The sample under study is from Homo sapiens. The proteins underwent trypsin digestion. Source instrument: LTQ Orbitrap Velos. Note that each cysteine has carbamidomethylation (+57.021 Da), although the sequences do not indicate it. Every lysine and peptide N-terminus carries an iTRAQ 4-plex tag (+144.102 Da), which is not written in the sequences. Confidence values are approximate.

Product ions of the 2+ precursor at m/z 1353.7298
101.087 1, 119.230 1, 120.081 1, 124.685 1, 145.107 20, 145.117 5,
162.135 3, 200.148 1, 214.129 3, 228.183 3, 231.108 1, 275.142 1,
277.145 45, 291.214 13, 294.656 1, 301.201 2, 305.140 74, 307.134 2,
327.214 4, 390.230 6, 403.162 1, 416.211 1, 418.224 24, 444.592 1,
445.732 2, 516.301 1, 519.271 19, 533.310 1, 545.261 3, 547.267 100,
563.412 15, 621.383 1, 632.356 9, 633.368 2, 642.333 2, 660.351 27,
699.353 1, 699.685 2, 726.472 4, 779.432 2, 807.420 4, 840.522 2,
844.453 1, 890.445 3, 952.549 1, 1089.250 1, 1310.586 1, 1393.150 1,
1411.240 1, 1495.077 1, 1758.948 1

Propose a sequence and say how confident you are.
CLELFTELAEDKENYKK (almost certain)

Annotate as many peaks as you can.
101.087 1 n/a, 119.230 1 n/a, 120.081 1 imm F, 124.685 1 n/a, 145.107 20 n/a, 145.117 5 n/a,
162.135 3 n/a, 200.148 1 n/a, 214.129 3 n/a, 228.183 3 n/a, 231.108 1 n/a, 275.142 1 n/a,
277.145 45 a1, 291.214 13 y1, 294.656 1 n/a, 301.201 2 n/a, 305.140 74 b1, 307.134 2 n/a,
327.214 4 n/a, 390.230 6 a2, 403.162 1 n/a, 416.211 1 n/a, 418.224 24 b2, 444.592 1 n/a,
445.732 2 n/a, 516.301 1 n/a, 519.271 19 a3, 533.310 1 n/a, 545.261 3 n/a, 547.267 100 b3,
563.412 15 y2, 621.383 1 n/a, 632.356 9 a4, 633.368 2 n/a, 642.333 2 n/a, 660.351 27 b4,
699.353 1 n/a, 699.685 2 n/a, 726.472 4 y3, 779.432 2 n/a, 807.420 4 b5, 840.522 2 y4,
844.453 1 n/a, 890.445 3 n/a, 952.549 1 n/a, 1089.250 1 n/a, 1310.586 1 n/a, 1393.150 1 n/a,
1411.240 1 n/a, 1495.077 1 n/a, 1758.948 1 n/a

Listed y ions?
y1, y2, y3 and y4.

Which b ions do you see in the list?
b1, b2, b3, b4 and b5.

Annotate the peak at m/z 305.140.
The peak at m/z 305.140 is b1: the first residue (C), charge 1+.